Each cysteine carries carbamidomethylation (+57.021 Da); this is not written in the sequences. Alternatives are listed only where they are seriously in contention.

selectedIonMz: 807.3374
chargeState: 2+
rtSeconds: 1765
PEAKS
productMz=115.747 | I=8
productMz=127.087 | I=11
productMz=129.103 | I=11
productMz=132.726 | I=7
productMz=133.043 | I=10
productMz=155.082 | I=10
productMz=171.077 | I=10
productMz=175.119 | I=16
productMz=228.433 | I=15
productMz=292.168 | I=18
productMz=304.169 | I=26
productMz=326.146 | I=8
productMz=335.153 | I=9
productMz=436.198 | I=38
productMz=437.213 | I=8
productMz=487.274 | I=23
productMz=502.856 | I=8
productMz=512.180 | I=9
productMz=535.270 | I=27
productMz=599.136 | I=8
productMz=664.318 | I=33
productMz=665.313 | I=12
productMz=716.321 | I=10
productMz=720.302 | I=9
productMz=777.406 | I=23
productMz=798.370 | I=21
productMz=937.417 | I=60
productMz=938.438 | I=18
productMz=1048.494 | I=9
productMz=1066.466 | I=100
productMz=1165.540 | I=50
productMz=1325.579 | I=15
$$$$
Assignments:
y1 +R: 175.119
y2 +C: 335.153
y3 +T: 436.198
y4 +V: 535.270
y5 +E: 664.318
y6 +L: 777.406
y7 +C: 937.417
y8 +E: 1066.466
y9 +V: 1165.540
y10 +C: 1325.579
imm. C(cam): 133.043
Assignment: GSSGCVECLEVTCR
Probability: 0.99
Modifications: only the fixed ones | Monoisotopic mass: 1612.6644 Da | Measured neutral mass: 1612.660 Da | Order not shown by the fragments: G1-G4

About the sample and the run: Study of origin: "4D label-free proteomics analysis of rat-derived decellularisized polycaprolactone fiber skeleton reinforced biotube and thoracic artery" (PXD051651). Source organism: Rattus norvegicus. Experimental condition: material: decellularized polycaprolactone fiber reinforced biotube. Peptides were produced with trypsin as the protease. These are HCD spectra acquired on Orbitrap Fusion.